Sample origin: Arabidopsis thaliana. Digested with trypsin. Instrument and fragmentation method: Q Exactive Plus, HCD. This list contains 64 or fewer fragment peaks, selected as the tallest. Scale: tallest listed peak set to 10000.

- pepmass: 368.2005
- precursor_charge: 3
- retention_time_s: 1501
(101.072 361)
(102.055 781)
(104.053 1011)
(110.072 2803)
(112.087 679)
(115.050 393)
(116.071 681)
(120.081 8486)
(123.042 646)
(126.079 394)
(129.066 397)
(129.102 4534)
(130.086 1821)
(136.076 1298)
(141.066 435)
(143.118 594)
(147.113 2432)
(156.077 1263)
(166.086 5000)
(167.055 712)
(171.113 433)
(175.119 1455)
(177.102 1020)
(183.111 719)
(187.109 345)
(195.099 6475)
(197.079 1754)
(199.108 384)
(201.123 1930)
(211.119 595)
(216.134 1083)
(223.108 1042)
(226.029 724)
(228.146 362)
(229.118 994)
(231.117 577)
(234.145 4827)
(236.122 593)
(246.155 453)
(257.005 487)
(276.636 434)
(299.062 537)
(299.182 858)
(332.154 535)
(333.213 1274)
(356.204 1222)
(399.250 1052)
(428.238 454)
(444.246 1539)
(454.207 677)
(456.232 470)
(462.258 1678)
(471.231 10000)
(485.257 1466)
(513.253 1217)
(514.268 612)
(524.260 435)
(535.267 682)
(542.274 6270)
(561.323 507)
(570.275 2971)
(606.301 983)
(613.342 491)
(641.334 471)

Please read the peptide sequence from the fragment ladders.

Given a precursor m/z of 368.2005 and a charge of 3+, the neutral mass equals 1101.580 Da.

Reading the y ions from the C-terminus, with water plus a proton (19.018) as the start:
y1 147.113: +128.095 = K
y2 234.145: +87.032 = S
y3 333.213: +99.068 = V
y4 462.258: +129.045 = E
y5 561.323: +99.065 = V
Step from the final y ion to the whole peptide (MH+): 541.26 = a gap, left open

Start at 1.007 (a proton) and follow the b series from the N-terminus:
b2 228.146: +227.139 = a gap consistent with A + R, or L/I + N, or Q + V
b3 299.182: +71.036 = A
b4 356.204: +57.022 = G
b5 471.231: +115.027 = D
b6 542.274: +71.043 = A
b7 641.334: +99.060 = V

These singly charged ions give only part of the sequence: <gap 227.139>AGDAVEVSK.

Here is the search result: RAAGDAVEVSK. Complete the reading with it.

- RA: calculated 227.138, observed 227.139
Whole peptide: calculated 1101.578 Da, measured 1101.580.

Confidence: 0.99
Peak labels: 147.113 y1 | 234.145 y2 | 333.213 y3 | 462.258 y4 | 561.323 y5 | 228.146 b2 | 299.182 b3 | 356.204 b4 | 471.231 b5 | 236.122 b5++ | 542.274 b6 | 641.334 b7 | 129.102 y1-H2O | 130.086 y1-NH3 | 216.134 y2-H2O | 444.246 y4-H2O | 211.119 b2-NH3 | 454.207 b5-NH3 | 524.260 b6-H2O | 613.342 a7 | 102.055 immonium E | 112.087 immonium R-NH3